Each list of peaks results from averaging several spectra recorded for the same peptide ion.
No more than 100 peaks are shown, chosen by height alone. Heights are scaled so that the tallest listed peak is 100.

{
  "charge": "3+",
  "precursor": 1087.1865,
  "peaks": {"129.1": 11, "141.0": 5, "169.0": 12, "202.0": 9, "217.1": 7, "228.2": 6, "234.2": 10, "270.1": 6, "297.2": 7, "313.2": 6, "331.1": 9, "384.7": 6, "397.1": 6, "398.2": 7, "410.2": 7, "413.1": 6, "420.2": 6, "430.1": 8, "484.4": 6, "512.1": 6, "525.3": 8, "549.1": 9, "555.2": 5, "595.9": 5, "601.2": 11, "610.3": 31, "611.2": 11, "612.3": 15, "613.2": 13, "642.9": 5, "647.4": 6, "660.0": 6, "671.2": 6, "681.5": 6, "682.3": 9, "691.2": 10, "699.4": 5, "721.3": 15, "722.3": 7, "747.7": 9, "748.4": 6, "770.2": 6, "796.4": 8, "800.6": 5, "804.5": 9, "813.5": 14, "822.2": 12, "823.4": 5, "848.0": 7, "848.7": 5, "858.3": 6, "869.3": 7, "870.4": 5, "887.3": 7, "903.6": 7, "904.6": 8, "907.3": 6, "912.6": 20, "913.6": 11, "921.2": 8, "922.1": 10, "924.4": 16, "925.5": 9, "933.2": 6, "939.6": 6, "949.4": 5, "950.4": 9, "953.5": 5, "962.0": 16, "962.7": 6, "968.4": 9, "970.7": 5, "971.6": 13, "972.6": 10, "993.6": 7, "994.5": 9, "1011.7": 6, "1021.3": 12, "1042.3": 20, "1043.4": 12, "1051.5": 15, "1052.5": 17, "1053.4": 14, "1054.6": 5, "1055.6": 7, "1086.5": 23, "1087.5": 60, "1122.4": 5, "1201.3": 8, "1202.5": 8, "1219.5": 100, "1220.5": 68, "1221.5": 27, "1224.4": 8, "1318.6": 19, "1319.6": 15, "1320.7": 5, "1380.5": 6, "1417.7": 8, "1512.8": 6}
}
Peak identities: 234.2 y(2)+ +SK; 420.2 y(4)+ +SV; 549.1 y(5)+ +E; 721.3 y(7)+ +GD; 822.2 y(8)+ +T; 950.4 y(9)+ +Q; 1051.5 y(10)+ +T; 1122.4 y(11)+ +A; 1219.5 y(12)+ +P; 610.3 y(12)++; 1318.6 y(13)+ +V; 660.0 y(13)++; 1417.7 y(14)+ +V; 297.2 b(3)+ +KPA; 410.2 b(4)+ +L; 525.3 b(5)+ +D; 612.3 b(6)+ +S; 796.4 b(8)+ +PS; 924.4 b(9)+ +Q; 1052.5 b(10)+ +Q; 555.2 b(11)++ +G; 922.1 b(18)++; 971.6 b(19)++ +V; 1021.3 b(20)++ +V; 129.1 y(1)-H2O+; 217.1 y(2)-NH3+; 1380.5 b(14)-H2O+; 722.3 y(7)+ isotope; 823.4 y(8)+ isotope; 925.5 b(9)+ isotope; 1053.4 b(10)+ isotope; 1220.5 y(12)+ isotope; 1319.6 y(13)+ isotope
Interpretation: KPALDSPSQQGDSSIN(deam)SEVVPATQTGDESVSK (prob. 0.75); alternatively KPALDSPSQQ(deam)GDSSINSEVVPATQTGDESVSK (prob. 0.10); alternatively KPALDSPSQ(deam)QGDSSINSEVVPATQTGDESVSK (prob. 0.10)

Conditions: The sample comes from Zea mays. For these spectra the fragmentation method was HCD. MS2 resolution: low (0.5 m/z tolerance).